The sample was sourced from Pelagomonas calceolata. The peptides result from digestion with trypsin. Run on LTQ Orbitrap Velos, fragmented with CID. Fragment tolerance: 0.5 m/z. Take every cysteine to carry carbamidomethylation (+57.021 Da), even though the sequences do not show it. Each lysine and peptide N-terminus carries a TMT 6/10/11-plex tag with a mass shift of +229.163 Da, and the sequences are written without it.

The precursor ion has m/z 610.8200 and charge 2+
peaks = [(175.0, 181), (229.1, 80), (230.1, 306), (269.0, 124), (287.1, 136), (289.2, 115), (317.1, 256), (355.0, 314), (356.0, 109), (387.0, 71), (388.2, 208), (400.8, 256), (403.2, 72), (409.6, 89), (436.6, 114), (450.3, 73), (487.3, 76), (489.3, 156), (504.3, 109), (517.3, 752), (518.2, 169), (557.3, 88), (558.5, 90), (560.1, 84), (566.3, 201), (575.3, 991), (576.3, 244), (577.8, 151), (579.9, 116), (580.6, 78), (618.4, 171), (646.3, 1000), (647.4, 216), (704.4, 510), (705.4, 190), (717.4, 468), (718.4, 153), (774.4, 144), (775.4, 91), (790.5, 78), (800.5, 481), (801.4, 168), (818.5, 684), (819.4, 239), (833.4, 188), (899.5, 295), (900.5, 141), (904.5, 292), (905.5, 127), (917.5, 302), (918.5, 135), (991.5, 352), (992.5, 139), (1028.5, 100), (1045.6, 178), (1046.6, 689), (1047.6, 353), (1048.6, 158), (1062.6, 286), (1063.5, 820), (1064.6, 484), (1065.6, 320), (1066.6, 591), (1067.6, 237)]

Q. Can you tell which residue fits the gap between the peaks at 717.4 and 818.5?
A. The spacing comes out at 101.1. That corresponds to threonine (T), residue mass 101.0.

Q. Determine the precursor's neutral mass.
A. Take the m/z, subtract 1.00728, multiply what remains by 2, and you get 1219.625 Da.

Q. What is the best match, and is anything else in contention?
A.
- SAEEATVER (confidence 99%)

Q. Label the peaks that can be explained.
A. 646.3: b4 | 575.3: y5 | 517.3: b3 | 1046.6: b8 | 818.5: b6 | 704.4: y6 | 717.4: b5 | 1047.6: b8 13C | 917.5: b7 | 899.5: b7-H2O | 904.5: y8 | 317.1: b1 | 576.3: y5 13C | 819.4: b6 13C | 647.4: b4 13C | 388.2: b2 | 705.4: y6 13C | 833.4: y7 | 175.0: y1 | 618.4: a4 | 518.2: b3 13C | 489.3: a3 | 718.4: b5 13C | 900.5: b7-H2O 13C | 918.5: b7 13C | 905.5: y8 13C | 289.2: a1 | 504.3: y4 | 1028.5: b8-H2O | 557.3: y5-H2O | 790.5: a6 | 487.3: y4-NH3 | 403.2: y3

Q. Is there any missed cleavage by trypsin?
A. There are none.

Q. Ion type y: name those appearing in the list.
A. y1, y3, y4, y5, y6, y7 and y8.

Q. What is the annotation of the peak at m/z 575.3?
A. The peak at m/z 575.3 is assigned to y5, which represents the last 5 residues (ATVER), charge 1+.